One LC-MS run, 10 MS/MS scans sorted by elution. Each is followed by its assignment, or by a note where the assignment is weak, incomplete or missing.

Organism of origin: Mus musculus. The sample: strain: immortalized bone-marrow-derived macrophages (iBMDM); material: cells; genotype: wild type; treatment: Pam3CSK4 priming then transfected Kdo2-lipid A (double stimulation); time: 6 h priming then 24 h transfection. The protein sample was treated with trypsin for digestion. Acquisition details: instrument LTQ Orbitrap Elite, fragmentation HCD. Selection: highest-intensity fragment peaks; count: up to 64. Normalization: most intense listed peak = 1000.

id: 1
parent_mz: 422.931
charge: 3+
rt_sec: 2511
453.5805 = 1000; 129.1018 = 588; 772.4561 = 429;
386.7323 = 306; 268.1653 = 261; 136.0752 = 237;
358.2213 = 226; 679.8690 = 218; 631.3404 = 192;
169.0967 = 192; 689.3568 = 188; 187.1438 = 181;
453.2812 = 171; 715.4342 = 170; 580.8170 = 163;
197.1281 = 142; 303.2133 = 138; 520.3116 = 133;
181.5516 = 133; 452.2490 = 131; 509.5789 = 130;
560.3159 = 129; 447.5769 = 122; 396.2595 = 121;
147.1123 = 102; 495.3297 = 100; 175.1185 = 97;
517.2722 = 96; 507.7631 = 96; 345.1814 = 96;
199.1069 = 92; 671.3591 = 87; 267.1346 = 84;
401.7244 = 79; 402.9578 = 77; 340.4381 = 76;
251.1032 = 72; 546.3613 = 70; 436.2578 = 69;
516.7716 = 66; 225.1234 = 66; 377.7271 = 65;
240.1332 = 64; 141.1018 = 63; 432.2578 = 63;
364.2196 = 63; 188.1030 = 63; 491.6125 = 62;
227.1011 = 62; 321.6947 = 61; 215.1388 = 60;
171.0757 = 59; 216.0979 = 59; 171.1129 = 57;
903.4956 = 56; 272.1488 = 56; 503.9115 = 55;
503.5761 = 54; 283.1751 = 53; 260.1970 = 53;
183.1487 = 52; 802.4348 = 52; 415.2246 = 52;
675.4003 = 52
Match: KVPAVPETLK(+57.02)K, 65%
Measured neutral mass: 1265.771 Da
Annotation: 129.1018 y1-18; 147.1123 y1; 377.7271 y6-18(2+); 386.7323 y6(2+); 396.2595 b4; 495.3297 b5; 520.3116 y9(2+); 546.3613 y4; 675.4003 y5; 772.4561 y6

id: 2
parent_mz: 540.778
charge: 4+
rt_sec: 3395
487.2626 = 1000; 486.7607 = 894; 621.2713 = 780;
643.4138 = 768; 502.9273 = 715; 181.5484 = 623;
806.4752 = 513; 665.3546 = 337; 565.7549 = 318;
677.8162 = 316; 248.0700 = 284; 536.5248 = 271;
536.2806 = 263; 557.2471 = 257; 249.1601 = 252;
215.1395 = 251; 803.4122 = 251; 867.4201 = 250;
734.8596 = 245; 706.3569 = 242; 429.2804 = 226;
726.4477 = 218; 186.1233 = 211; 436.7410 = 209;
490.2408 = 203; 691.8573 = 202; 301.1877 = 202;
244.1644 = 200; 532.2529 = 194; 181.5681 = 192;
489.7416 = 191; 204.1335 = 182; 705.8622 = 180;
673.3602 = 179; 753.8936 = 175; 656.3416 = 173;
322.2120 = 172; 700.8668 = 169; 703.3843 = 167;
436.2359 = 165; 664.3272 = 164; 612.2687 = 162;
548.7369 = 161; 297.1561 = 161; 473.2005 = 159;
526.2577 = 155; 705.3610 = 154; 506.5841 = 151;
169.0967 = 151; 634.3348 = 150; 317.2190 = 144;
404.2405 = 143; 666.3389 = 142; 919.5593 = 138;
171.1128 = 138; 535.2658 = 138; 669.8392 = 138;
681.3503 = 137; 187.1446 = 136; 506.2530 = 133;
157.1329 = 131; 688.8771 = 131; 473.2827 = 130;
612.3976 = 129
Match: YGM(+15.99)NPHQTPAQLYTLK(+57.02)PK, 25%; YGM(+15.99)NPHQTPAQLYTLKPK(+57.02), 5%
The fragments leave the site open.
Measured neutral mass: 2159.083 Da
Annotation (first sequence): 215.1395 y5(3+); 244.1644 y2; 297.1561 int(PAQ); 322.2120 y5(2+); 429.2804 y3; 473.2005 b8(2+); 536.2806 precursor-18(4+); 536.5248 precursor-17(4+); 548.7369 b10-17(2+); 557.2471 b10(2+); 612.2687 b11-18(2+); 621.2713 b11(2+); 643.4138 y5; 666.3389 y17(3+); 677.8162 b12(2+); 806.4752 y6; 919.5593 y7

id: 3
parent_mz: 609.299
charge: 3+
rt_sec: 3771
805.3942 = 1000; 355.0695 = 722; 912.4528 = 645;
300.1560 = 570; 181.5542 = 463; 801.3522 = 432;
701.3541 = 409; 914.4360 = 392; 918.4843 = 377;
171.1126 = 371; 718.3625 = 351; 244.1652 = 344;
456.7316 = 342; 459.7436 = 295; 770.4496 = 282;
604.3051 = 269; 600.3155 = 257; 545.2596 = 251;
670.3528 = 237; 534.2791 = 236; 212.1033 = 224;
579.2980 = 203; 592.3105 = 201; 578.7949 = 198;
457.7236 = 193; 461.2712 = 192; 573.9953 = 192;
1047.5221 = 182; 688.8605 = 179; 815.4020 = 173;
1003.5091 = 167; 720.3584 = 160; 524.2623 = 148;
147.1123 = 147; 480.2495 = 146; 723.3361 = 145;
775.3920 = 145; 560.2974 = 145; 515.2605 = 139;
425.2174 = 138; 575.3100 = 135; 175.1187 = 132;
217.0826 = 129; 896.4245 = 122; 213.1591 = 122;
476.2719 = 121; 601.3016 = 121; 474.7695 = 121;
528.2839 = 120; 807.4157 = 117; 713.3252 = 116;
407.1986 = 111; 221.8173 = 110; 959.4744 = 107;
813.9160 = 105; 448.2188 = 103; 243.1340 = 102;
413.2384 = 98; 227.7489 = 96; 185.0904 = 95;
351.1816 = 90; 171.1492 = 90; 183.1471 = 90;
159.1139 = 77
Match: HSTVFDNLPNPE(+57.02)DRK, 40%; HSTVFDNLPNPED(+57.02)RK, 30%
The fragments leave the site open.
Measured neutral mass: 1824.875 Da
Annotation (first sequence): 147.1123 y1; 351.1816 y5(2+); 407.1986 b4-18; 425.2174 b4; 448.2188 y7-17(2+); 456.7316 y7(2+); 457.7236 b8(2+); 604.3051 y4; 701.3541 y5; 801.3522 b7; 815.4020 y6; 896.4245 b8-18; 912.4528 y7; 914.4360 b8

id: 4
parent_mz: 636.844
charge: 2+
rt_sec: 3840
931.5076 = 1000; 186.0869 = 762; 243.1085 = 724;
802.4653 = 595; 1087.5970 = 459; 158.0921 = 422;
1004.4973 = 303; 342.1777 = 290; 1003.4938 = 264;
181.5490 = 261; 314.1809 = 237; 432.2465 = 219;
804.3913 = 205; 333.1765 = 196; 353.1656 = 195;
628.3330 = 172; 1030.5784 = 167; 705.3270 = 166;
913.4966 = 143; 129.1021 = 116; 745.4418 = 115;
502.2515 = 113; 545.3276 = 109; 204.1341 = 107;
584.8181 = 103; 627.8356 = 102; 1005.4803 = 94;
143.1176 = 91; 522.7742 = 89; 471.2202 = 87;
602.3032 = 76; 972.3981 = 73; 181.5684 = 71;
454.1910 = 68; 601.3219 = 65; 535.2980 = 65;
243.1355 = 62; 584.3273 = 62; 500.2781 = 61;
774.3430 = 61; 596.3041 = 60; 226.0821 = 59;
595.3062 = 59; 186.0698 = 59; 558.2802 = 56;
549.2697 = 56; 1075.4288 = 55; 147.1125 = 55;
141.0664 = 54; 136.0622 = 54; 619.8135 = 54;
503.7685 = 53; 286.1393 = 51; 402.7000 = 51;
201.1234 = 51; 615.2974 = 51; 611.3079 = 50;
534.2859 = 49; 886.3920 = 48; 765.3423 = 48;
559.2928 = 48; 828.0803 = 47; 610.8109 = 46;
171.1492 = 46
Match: NAGVEGSLIVE(+57.02)K, 75%
Measured neutral mass: 1271.673 Da
Annotation: 129.1021 y1-18; 147.1125 y1; 158.0921 a2; 186.0869 b2; 201.1234 int(SL); 226.0821 b3-17; 243.1085 b3; 286.1393 int(VE(+57.02)); 314.1809 a4; 333.1765 y2; 342.1777 b4; 432.2465 y3; 454.1910 b5-17; 471.2202 b5; 535.2980 y10-18(2+); 545.3276 y4; 627.8356 precursor-18(2+); 628.3330 precursor-17(2+); 745.4418 y6; 802.4653 y7; 913.4966 y8-18; 931.5076 y8; 1030.5784 y9; 1087.5970 y10

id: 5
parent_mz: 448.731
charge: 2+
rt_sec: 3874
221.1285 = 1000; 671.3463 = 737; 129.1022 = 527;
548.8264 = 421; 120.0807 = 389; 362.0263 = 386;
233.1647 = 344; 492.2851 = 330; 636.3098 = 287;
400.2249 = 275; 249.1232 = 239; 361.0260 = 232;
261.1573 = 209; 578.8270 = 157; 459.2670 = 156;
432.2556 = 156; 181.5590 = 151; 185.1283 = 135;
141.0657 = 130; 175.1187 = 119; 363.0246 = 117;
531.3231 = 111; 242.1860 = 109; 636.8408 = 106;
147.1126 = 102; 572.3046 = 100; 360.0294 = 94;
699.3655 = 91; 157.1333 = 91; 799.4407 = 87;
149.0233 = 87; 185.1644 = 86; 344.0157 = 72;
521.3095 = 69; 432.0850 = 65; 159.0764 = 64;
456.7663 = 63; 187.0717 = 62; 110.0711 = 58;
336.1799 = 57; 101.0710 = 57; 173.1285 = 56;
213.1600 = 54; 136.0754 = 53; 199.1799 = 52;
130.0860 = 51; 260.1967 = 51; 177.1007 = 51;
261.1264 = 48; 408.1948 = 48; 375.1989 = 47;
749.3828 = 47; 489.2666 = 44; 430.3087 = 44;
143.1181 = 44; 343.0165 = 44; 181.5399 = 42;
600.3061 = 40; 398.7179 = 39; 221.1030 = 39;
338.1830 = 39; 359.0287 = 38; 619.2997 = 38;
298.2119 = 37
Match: FLM(+15.99)LDNK, 55%
Measured neutral mass: 895.447 Da
Annotation: 120.0807 imm F; 129.1022 y1-18; 130.0860 y1-17; 147.1126 y1; 233.1647 a2; 261.1573 b2; 375.1989 y6(2+); 408.1948 b3; 489.2666 y4; 572.3046 y5-64; 636.3098 b5; 749.3828 y6

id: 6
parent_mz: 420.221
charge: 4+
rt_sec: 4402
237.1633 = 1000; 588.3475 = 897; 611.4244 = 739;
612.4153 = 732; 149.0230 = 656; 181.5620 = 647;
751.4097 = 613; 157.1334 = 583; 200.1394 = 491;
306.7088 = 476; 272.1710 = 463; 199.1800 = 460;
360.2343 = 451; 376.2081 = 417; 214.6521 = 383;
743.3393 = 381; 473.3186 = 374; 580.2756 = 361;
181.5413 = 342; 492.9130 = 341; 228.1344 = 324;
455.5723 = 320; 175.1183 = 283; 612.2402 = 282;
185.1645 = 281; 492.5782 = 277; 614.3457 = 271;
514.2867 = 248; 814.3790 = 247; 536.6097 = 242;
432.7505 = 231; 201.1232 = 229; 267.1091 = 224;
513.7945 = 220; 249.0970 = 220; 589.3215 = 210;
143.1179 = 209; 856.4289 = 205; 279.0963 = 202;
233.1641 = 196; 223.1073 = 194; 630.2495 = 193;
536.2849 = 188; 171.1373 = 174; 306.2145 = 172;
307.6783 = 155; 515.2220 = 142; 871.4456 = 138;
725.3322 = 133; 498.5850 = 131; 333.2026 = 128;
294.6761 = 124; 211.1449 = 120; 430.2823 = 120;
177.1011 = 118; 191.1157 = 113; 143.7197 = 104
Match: ALEHFTDLYDIK(+57.02)R, 90%
Chemical formula: C76H116N20O23
Explained intensity: 33%
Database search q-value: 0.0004
Measured neutral mass: 1676.855 Da
Stretches of unproven order: H4-D7
Annotation: 157.1334 a2; 175.1183 y1; 237.1633 y3(2+); 294.6761 y4(2+); 360.2343 y2; 376.2081 y5(2+); 432.7505 y6(2+); 455.5723 y10(3+); 473.3186 y3; 498.5850 y11(3+); 515.2220 int(EHFT); 536.2849 y12(3+); 588.3475 y4; 751.4097 y5; 814.3790 b7

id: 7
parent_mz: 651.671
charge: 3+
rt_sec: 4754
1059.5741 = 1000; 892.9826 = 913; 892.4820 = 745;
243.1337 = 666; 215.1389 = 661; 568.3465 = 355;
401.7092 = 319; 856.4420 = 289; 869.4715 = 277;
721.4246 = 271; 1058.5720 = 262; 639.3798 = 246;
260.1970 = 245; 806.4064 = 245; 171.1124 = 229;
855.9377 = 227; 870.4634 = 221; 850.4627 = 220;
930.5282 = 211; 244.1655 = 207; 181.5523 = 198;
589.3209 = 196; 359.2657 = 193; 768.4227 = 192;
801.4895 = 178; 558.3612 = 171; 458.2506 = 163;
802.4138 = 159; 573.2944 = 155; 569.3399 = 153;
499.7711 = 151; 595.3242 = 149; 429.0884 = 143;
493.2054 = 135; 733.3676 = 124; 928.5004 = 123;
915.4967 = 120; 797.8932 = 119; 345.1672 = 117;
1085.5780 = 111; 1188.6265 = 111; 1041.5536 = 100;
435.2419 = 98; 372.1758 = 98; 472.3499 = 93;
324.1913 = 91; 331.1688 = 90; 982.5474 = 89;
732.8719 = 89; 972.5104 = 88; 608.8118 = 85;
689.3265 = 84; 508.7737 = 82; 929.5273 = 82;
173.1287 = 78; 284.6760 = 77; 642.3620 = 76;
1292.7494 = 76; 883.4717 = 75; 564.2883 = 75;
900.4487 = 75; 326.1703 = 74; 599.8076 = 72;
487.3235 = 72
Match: ELVFK(+57.02)EDGQEYAQVIK, 40%; ELVFKE(+57.02)DGQEYAQVIK, 20%; ELVFKED(+57.02)GQEYAQVIK, 15%
The fragments leave the site open.
Measured neutral mass: 1951.991 Da
Annotation (first sequence): 215.1389 a2; 243.1337 b2; 244.1655 y4(2+); 260.1970 y2; 324.1913 b3-18; 359.2657 y3; 487.3235 y4; 558.3612 y5; 689.3265 b11-18(2+); 721.4246 y6; 732.8719 y12(2+); 733.3676 y12(2+) iso1; 797.8932 y13-17(2+); 806.4064 y13(2+); 850.4627 y7; 855.9377 y14(2+); 856.4420 y14(2+) iso1; 900.4487 b7-18

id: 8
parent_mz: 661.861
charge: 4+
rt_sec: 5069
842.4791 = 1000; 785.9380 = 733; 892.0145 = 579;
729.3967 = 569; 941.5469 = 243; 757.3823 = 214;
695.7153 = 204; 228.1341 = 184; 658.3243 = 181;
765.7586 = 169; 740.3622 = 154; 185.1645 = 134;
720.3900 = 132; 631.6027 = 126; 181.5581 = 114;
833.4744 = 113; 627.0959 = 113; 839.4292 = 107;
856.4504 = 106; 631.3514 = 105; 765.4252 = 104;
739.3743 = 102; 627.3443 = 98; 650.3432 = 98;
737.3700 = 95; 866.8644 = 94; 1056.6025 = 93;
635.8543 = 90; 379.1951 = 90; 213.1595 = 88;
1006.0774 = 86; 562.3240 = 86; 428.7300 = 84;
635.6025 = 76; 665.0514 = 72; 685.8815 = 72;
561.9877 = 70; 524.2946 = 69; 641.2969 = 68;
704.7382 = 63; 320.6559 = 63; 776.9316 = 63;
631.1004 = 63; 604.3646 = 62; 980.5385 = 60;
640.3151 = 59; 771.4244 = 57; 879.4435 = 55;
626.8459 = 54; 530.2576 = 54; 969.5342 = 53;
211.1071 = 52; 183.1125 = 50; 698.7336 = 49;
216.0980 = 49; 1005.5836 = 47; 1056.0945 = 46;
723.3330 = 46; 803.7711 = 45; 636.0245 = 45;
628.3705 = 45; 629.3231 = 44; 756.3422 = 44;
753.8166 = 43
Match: not identified
Measured neutral mass: 2643.415 Da

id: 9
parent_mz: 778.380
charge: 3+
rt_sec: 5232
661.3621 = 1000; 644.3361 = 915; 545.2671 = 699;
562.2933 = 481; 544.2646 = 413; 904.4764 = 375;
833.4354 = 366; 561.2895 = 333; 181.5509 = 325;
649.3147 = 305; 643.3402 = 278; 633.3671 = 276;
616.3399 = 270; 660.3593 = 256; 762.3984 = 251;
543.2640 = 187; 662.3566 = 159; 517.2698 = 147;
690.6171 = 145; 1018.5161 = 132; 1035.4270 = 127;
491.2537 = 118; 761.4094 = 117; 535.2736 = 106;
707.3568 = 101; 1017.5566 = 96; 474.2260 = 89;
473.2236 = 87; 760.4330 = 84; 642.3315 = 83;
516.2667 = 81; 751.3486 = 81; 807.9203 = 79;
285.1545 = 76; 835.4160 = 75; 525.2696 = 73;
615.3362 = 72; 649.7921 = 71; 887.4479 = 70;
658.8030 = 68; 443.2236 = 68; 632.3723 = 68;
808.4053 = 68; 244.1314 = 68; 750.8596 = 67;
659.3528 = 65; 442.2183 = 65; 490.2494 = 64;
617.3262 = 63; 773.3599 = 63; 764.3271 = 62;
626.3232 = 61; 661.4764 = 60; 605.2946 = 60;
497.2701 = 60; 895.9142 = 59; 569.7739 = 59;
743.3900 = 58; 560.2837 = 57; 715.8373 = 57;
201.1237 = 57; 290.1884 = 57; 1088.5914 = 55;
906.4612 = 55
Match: DKAP(+15.99)GQLEC(+57.02)ETAIAALNSC(+57.02)LR, 35%
Measured neutral mass: 2332.118 Da
Annotation: 244.1314 b2; 535.2736 y4; 649.3147 y5; 649.7921 b12-18(2+); 658.8030 b12(2+); 750.8596 b14(2+); 762.3984 y6; 833.4354 y7; 887.4479 y8-17; 904.4764 y8; 1017.5566 y9; 1088.5914 y10

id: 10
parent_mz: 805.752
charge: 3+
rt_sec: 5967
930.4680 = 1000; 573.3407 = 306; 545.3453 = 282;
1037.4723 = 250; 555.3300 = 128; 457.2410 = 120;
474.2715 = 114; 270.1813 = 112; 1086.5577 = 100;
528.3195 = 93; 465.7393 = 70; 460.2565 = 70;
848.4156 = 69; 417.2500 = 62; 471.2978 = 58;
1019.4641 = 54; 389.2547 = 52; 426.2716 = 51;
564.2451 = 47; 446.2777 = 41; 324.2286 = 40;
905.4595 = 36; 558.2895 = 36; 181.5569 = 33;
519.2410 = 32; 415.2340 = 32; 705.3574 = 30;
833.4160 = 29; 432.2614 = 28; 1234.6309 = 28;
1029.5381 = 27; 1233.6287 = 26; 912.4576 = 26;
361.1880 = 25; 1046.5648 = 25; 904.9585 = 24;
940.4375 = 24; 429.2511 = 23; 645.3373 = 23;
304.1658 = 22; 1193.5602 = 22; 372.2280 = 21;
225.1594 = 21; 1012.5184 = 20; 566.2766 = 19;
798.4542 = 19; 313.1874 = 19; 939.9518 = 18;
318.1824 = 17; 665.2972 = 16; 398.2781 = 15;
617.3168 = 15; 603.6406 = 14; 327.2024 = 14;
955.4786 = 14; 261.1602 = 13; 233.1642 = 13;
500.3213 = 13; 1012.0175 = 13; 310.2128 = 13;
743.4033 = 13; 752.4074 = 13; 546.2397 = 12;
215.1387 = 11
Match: unassigned
Measured neutral mass: 2414.234 Da